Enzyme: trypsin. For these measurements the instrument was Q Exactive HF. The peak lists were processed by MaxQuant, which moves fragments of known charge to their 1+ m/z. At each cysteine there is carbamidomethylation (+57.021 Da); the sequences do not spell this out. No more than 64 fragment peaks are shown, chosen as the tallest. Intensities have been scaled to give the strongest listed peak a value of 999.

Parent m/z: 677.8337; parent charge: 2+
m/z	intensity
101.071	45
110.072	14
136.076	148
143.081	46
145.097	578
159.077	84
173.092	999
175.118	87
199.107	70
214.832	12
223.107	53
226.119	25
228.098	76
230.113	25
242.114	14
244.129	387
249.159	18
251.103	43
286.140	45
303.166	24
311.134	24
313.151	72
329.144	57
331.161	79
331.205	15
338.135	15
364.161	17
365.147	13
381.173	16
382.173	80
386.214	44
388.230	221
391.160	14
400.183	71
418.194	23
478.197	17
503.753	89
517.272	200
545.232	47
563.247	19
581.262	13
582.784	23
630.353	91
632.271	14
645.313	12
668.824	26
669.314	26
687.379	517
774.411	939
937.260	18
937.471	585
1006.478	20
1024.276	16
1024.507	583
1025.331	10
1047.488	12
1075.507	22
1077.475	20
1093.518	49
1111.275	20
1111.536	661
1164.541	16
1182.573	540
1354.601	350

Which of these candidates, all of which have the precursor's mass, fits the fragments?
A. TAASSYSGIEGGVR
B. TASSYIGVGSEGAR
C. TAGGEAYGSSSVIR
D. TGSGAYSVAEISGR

The answer is A. How many b and y ions match? 16 for A, 3 for B, 4 for C and 2 for D.

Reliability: secure, 99%
Fragment matches: b_2 = 173.092 | y_8 = 774.411 | y_11 = 1111.536 | y_9 = 937.471 | y_10 = 1024.507 | a_2 = 145.097 | y_12 = 1182.573 | y_7 = 687.379 | b_3 = 244.129 | y_4 = 388.230 | y_5 = 517.272 | immonium Y = 136.076 | y_6 = 630.353 | y_10-H2O++ = 503.753 | y_1 = 175.118 | AS internal = 159.077 | b_4 = 331.161 | b_4-H2O = 313.151 | b_5-H2O = 400.183 | SY-CO internal = 223.107 | y_11-H2O = 1093.518 | AA internal = 143.081 | SY internal = 251.103 | precursor-H2O++ = 668.824 | precursor-NH3++ = 669.314 | AAS internal = 230.113 | b_3-H2O = 226.119 | a_4 = 303.166 | y_12-H2O++ = 582.784 | b_5 = 418.194 | b_6-H2O = 563.247 | y_3 = 331.205 | SSY internal = 338.135 | b_6 = 581.262